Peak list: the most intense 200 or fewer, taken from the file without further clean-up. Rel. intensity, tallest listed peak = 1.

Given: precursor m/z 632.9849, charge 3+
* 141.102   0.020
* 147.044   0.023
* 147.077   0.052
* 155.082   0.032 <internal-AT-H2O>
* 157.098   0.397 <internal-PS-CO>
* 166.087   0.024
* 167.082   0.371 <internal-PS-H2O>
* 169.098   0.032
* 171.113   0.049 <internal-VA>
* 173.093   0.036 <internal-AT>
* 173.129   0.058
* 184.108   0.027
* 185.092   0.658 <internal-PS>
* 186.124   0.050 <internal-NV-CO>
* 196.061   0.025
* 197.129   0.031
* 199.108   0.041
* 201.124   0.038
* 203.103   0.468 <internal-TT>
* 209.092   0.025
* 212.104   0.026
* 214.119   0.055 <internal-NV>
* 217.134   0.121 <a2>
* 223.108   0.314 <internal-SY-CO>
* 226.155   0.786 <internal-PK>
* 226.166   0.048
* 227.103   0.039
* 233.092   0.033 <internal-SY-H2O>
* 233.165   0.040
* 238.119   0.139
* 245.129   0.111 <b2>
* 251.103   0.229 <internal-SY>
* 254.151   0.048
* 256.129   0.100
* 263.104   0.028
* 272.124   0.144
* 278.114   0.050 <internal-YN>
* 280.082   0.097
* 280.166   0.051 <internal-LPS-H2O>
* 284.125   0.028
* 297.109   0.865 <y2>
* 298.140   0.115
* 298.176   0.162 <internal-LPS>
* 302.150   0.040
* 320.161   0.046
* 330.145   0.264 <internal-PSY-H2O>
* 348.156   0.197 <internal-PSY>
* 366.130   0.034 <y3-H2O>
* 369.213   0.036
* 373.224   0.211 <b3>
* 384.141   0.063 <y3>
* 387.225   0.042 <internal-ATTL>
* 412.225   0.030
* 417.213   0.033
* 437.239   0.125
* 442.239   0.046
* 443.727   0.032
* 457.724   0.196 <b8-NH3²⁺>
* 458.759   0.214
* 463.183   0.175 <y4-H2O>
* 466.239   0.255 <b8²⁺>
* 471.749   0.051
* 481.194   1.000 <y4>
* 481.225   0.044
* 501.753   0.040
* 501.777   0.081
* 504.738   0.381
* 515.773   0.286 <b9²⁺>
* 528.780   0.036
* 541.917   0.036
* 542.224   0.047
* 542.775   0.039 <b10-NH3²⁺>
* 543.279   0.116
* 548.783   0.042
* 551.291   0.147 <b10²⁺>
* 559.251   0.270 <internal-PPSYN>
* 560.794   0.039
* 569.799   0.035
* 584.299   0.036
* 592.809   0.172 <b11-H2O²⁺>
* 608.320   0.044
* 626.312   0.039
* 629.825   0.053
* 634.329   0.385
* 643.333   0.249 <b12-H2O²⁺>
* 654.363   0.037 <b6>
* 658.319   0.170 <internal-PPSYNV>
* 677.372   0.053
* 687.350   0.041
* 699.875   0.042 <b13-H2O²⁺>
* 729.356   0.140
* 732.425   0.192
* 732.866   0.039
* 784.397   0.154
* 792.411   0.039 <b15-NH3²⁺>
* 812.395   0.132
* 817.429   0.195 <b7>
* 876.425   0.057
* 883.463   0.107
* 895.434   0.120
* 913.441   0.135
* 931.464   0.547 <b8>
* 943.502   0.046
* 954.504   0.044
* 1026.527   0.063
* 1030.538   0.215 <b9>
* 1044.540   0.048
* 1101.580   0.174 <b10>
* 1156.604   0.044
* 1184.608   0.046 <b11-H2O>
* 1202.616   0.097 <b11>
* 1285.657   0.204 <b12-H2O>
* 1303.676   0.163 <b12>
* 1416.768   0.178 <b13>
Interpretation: FPKPPSYNVATTLPSYD 99%
Modified residues: none
Theoretical neutral mass: 1895.9305 Da
Precursor error: +1.2 ppm
Matched intensity: 69%
Bond coverage: 12 of 16
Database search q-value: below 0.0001
Observed mass: 1895.933 Da

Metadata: The analysis was done without digesting the sample with a protease. The experiment used Q Exactive as its mass spectrometer.